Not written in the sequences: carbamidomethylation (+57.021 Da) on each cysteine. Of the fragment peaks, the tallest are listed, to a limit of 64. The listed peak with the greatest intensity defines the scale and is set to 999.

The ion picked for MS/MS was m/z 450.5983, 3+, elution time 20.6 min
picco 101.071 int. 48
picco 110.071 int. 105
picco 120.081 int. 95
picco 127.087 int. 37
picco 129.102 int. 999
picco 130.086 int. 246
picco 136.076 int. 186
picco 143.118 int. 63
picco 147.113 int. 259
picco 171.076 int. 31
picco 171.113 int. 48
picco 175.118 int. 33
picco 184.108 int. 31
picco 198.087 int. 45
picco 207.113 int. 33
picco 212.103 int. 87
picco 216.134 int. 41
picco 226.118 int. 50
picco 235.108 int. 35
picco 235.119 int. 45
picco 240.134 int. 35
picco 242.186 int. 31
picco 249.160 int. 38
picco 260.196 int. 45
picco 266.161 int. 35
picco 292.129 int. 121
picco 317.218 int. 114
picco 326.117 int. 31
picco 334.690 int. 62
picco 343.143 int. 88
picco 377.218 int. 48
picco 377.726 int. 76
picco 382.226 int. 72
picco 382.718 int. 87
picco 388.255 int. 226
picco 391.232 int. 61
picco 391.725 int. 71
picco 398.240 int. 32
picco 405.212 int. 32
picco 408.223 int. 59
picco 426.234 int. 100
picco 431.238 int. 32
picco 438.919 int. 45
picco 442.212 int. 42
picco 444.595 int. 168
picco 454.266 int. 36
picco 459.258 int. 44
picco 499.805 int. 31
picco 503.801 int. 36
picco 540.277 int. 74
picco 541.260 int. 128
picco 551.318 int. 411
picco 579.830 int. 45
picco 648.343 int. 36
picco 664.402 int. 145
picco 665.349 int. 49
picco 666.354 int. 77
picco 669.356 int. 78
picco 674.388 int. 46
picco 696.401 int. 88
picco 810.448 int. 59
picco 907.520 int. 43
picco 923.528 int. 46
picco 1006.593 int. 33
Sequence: QSKVDKLYAGLK
Estimated confidence: 99%
Alternative assignments: none
Mass error: +1.2 ppm | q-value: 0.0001 | Taxon: Homo sapiens | Neutral mass: 1348.773 Da | Order not fixed by the main ion series: Q1-K3, D5-K6
Interpreted peaks: 147.113 is y1; 260.196 is y2; 317.218 is y3; 388.255 is y4; 551.318 is y5; 664.402 is y6; 907.520 is y8; 454.266 is y8^2; 1006.593 is y9; 503.801 is y9^2; 129.102 is y1-18; 130.086 is y1-17; 242.186 is y2-18; 198.087 is b2-18; 426.234 is b4-17; 540.277 is b5-18; 541.260 is b5-17; 669.356 is b6-17; 334.690 is b6-18^2; 391.232 is b7-18^2; 391.725 is b7-17^2; 101.071 is a1; 444.595 is prec-18^3; 143.118 is internal GL-28; 171.113 is internal GL; 207.113 is internal YA-28; 216.134 is internal SK; 235.108 is internal YA; 292.129 is internal YAG; 405.212 is internal LYAG; 136.076 is Imm-Y

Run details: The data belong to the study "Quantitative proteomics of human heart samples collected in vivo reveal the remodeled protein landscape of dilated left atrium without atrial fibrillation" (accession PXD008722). The sample was taken from Homo sapiens. Experimental condition: material: right atrium biopsy; clinical group: mitral valve regurgitation; fraction: 6. Proteolysis: trypsin. Acquisition details: instrument Q Exactive, fragmentation HCD.